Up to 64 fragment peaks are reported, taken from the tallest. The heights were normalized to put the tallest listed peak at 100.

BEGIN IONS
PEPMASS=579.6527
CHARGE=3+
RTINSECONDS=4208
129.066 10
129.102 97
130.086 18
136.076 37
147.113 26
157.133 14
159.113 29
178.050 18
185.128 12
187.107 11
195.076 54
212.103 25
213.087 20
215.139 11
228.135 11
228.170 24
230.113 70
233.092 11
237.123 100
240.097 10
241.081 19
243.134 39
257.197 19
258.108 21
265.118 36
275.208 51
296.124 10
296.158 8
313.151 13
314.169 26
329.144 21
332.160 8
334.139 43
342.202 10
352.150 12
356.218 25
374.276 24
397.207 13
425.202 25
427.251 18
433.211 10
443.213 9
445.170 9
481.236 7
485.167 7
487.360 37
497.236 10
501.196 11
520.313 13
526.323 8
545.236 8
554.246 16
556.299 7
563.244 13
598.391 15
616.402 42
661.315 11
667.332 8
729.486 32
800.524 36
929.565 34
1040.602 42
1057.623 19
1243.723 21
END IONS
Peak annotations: 147.113 = y(1), 275.208 = y(2), 374.276 = y(3), 487.360 = y(4), 616.402 = y(5), 729.486 = y(6), 800.524 = y(7), 929.565 = y(8), 1057.623 = y(9), 1243.723 = y(11), 230.113 = b(2), 129.102 = y(1)-H2O, 130.086 = y(1)-NH3, 257.197 = y(2)-H2O, 598.391 = y(5)-H2O, 1040.602 = y(9)-NH3, 520.313 = y(9)-H2O(2+), 212.103 = b(2)-H2O, 213.087 = b(2)-NH3, 313.151 = b(3)-H2O, 563.244 = b(5)-H2O, 296.158 = int EAI-H2O, 314.169 = int EAI, 329.144 = int QEA, 334.139 = int TYS-H2O, 342.202 = int ELV, 352.150 = int TYS, 356.218 = int IEL, 443.213 = int EAIE, 136.076 = imm. Y
Best hit: TQTYSVQEAIELVKK, probability 99%
Formula: C77H129N19O26
Precursor error: +0.4 ppm
Matched intensity: 58%
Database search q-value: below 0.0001
Protein match: Large ribosomal subunit protein uL1 (rplA, A0A0B6AP25)
Location: 18-32
Precursor neutral mass: 1735.936 Da

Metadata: The sample under study is from Priestia megaterium NBRC 15308 = ATCC 14581. The sample: strain: NBRC 15308 (ATCC 14581). Protein digestion was performed with trypsin. The mass spectrometer was Q Exactive.